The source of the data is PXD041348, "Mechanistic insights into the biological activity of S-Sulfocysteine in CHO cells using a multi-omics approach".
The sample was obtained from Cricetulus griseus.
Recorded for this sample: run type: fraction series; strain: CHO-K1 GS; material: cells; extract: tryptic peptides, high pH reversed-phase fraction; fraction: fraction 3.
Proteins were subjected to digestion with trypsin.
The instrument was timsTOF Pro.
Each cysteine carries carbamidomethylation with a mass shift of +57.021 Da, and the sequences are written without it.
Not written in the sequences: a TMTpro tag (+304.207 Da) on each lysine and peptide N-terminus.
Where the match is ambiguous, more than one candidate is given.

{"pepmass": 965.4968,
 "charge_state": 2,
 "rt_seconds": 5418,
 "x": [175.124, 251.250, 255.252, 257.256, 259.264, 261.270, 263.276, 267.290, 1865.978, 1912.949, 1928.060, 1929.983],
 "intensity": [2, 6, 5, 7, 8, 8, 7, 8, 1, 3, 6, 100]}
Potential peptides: {"EQLMSSSISSGSGSLR": "low"}
Neutral mass: 1928.979 Da
Explained peaks: {"precursor+": 1929.983}